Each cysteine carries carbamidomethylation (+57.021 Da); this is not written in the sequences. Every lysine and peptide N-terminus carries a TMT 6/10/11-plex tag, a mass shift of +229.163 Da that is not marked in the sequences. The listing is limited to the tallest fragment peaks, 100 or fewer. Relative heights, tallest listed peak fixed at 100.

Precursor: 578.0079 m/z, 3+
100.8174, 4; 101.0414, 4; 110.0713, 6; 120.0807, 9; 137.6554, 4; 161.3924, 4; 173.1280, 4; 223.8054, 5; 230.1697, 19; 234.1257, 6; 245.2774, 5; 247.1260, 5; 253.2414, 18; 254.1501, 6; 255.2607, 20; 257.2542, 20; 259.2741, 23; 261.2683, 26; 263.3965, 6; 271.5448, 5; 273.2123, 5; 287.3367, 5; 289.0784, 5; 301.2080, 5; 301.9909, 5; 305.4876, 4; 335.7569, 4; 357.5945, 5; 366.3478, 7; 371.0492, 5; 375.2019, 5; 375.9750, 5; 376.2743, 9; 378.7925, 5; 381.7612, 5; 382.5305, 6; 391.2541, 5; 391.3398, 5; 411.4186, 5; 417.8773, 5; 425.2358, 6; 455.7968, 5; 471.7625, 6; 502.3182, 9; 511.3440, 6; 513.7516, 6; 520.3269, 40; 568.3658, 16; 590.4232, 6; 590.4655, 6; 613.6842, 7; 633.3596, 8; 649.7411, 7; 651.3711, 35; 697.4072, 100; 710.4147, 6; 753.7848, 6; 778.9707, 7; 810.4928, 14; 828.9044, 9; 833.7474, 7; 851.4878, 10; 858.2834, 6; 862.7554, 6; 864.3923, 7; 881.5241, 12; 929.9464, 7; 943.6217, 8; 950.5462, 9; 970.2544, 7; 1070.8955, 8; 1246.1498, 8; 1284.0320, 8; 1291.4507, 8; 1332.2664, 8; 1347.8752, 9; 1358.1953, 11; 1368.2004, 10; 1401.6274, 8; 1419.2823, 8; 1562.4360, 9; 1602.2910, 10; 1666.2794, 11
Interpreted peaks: 376.2743 (y1 +K), 520.3269 (y3 +GS), 651.3711 (y4 +M), 851.4878 (y6 +SI), 301.2080 (b1 +A), 511.3440 (b3 +PI), 568.3658 (b4 +G), 697.4072 (b5 +E), 810.4928 (b6 +L), 881.5241 (b7 +A), 502.3182 (y3-18), 633.3596 (y4-18), 950.5462 (b8-18), 273.2123 (a1), 230.1697 (tag ion)
Sequences that fit:
1. APIGELASIMGSK	firm, 99%
Calculated mass: 1731.0006 Da | Precursor mass error: +0.7 ppm | Share of listed intensity explained: 37% | Bonds covered: 9 of 12

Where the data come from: Taxon: Mytilus galloprovincialis. Recorded for this sample: run type: fraction series; material: gills; mixed conditions: control, solvent control (acetone) and TDCPP 10 µg/L at 7 and 28 days; extract: high pH reversed-phase peptide fraction; fraction: fraction 7. Proteins were digested with trypsin. Instrument: LTQ Orbitrap Elite.